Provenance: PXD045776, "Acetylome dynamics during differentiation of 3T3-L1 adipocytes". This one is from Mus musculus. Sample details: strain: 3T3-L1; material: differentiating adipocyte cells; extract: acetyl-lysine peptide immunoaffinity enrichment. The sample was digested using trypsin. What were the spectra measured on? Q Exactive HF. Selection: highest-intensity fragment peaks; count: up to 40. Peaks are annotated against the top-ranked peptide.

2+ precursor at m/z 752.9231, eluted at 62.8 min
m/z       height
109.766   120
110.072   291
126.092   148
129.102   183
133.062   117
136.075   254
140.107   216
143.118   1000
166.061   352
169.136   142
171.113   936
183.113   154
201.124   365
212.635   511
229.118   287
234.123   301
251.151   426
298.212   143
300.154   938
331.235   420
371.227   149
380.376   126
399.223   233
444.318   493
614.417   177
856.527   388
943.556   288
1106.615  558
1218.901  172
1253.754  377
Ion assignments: 331.235 (y2 +K(+56.03)K) | 444.318 (y3 +L) | 614.417 (y5 +GI) | 856.527 (y8 +GAN) | 943.556 (y9 +S) | 1106.615 (y10 +Y) | 171.113 (b2 +AV) | 300.154 (b3 +E) | 399.223 (b4 +V) | 129.102 (y1-H2O) | 143.118 (a2) | 371.227 (a4) | 201.124 (internal VE-CO) | 229.118 (internal VE) | 298.212 (internal LK(+56.03)) | 136.075 (immonium Y)
Possible identities:
* AVEVYSGANGILK(+56.03)K | strong
Modifications: propionylation on K13; Formula: C68H113N17O21; Calculated mass: 1503.8297 Da; Error: +1.3 ppm; Bonds covered: 8 of 13; Source protein: 3-hydroxyisobutyrate dehydrogenase, mitochondrial (Hibadh, Q99L13); Protein positions: 108-121; Taxon: Mus musculus; Peptide ends: one end was not made by the enzyme